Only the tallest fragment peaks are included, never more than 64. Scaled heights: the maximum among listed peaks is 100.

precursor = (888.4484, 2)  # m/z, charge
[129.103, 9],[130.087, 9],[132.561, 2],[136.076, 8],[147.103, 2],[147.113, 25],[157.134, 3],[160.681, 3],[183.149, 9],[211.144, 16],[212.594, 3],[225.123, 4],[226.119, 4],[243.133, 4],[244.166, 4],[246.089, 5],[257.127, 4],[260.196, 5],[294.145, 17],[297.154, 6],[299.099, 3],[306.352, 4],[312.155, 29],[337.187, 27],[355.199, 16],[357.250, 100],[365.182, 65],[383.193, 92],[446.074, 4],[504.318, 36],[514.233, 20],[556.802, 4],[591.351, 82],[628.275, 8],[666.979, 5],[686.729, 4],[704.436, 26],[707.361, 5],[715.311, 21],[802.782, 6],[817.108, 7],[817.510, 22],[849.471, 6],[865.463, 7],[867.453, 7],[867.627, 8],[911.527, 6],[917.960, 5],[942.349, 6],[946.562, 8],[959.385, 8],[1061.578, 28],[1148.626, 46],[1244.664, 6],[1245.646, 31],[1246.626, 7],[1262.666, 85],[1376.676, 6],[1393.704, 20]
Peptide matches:
* (pyro)-QLSAMNSDELISFPLK - 0.99
Modified residues: cyclisation to pyroglutamate on the N-terminus | Precursor mass error: +0.6 ppm | Precursor neutral mass: 1774.882 Da | Order not shown by the fragments: Q1-L2
Identified fragments:
* 129.10 = y1-H2O
* 130.09 = y1-NH3
* 147.11 = y1
* 183.15 = internal PL-CO
* 211.14 = internal PL
* 225.12 = b2
* 243.13 = internal EL
* 246.09 = internal MN
* 260.20 = y2
* 294.15 = b3-H2O
* 312.16 = b3
* 355.20 = a4
* 357.25 = y3
* 365.18 = b4-H2O
* 383.19 = b4
* 504.32 = y4
* 514.23 = b5
* 591.35 = y5
* 628.28 = b6
* 704.44 = y6
* 715.31 = b7
* 817.51 = y7
* 942.35 = b9-NH3
* 946.56 = y8
* 959.39 = b9
* 1061.58 = y9
* 1148.63 = y10
* 1244.66 = y11-H2O
* 1245.65 = y11-NH3
* 1262.67 = y11
* 1376.68 = y12-NH3
* 1393.70 = y12

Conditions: organism=Homo sapiens. Sample conditions: strain: U2OS; treatment: hydroxyurea; time: 24 h; extract: His10-SUMO-2 conjugate purification (denaturing). The digestion used trypsin. These are HCD spectra.